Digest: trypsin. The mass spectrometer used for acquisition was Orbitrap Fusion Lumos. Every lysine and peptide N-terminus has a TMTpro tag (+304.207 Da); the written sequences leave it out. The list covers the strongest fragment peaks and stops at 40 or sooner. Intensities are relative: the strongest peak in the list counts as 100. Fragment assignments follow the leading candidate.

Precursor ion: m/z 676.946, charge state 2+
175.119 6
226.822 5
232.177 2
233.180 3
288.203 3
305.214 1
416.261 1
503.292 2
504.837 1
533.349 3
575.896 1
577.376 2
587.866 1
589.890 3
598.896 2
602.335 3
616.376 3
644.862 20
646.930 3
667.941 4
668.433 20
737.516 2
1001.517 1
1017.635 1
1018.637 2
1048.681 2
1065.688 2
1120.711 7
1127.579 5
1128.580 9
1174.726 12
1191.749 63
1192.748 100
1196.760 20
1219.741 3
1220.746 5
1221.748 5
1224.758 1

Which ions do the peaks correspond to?
mz,ion
175.119,y1
288.203,y2
305.214,cleaved tag
416.261,y4
503.292,y5
504.837,b4^2
533.349,b5^2
589.890,b6^2
616.376,y6
667.941,p-H2O^2
668.433,p-NH3^2
737.516,b1
1065.688,b5

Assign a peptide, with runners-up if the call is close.
KISAGIR, 99%

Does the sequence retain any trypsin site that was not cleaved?
The chain stayed uncut after K1, which makes 1.

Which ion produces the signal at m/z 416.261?
The ion observed at m/z 416.261 is y4. It represents the last 4 residues (AGIR), charge 1+.

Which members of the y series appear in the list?
y1, y2, y4, y5 and y6.

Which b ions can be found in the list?
b1, b4, b5 and b6.